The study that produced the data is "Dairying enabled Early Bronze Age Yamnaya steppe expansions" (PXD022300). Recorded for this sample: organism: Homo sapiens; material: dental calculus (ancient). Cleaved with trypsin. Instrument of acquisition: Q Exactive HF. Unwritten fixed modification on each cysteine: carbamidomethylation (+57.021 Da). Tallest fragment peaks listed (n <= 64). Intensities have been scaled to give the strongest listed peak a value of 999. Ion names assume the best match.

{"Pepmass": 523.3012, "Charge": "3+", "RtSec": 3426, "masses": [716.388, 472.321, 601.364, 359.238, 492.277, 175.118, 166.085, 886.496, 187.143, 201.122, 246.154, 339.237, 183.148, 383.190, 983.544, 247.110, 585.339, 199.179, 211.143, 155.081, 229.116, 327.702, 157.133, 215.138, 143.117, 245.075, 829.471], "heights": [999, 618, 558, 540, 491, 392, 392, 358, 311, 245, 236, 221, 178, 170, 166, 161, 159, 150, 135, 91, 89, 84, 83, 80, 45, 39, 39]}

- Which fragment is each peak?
  155.081 internal-PG, 175.118 y1, 183.148 internal-PI-CO, 201.122 internal-LD-CO, 211.143 internal-PI, 229.116 internal-LD, 245.075 internal-DE, 246.154 y2, 247.110 b2, 339.237 internal-KPI, 359.238 y3, 383.190 internal-PGLD, 472.321 y4, 492.277 y9++, 585.339 b5, 601.364 y5, 716.388 y6, 829.471 y7, 886.496 y8, 983.544 y9

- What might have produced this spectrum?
  VM[+15.9949]KPIPGLDELLAR
P(correct): 0.99
Other possibilities: none in contention

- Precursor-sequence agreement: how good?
  The deviation from the calculated m/z of 523.3007 is +0.9 ppm.

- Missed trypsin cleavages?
  No site was missed.

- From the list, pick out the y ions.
  y1, y2, y3, y4, y5, y6, y7, y8 and y9.

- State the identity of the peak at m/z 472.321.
  The ion at m/z 472.321 is y4, corresponding to the last 4 residues (LLAR), charge 1+.